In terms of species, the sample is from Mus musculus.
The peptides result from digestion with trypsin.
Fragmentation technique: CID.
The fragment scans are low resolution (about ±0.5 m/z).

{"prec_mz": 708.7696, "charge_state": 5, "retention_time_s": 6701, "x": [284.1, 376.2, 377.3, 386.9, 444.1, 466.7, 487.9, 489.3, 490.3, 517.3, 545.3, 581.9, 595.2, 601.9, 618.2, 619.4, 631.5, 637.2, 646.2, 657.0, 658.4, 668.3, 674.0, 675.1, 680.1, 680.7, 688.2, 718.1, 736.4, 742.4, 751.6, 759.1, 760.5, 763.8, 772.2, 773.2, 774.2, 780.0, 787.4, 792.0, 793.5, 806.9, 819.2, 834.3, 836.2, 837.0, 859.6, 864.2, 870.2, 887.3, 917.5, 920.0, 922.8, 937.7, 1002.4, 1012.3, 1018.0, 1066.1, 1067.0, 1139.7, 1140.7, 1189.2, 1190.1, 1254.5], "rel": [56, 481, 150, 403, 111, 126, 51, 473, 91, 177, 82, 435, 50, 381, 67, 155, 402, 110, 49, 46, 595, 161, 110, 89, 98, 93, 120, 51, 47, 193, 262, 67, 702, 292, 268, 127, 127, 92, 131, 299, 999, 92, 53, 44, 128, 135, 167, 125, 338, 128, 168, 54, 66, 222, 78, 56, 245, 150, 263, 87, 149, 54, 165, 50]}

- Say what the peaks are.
  376.2 (y1 +K[TMT6plex]) | 489.3 (y2 +L) | 772.2 (y5 +PGE) | 386.9 (y5^2) | 466.7 (y6^2 +C[Carbamidomethyl]) | 517.3 (y7^2 +T) | 581.9 (y8^2 +E) | 922.8 (y22^3) | 646.2 (b4) | 887.3 (b6 +QI) | 601.9 (b9^2 +SDL) | 859.6 (b14^2) | 937.7 (b15^2 +R) | 1067.0 (b17^2 +EE) | 1190.1 (b19^2 +FV) | 1254.5 (b20^2 +E) | 806.9 (b13-H2O^2) | 631.5 (y9^2 or y14-H2O^3) | 658.4 (b10^2 or y4-NH3) | 774.2 (b5 or y18-H2O^3) | 377.3 (y1 13C) | 490.3 (y2 13C) | 773.2 (y5 13C)

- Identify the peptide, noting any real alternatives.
  [TMT6plex]-SDTLQISDLLVSESREEFVETC[Carbamidomethyl]PGELK[TMT6plex]
Confidence in the match: 0.99
Competing matches: nothing close

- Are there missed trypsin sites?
  The chain stayed uncut after R15, which makes 1.

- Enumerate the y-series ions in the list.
  y1, y2, y5, y6, y7, y8 and y22.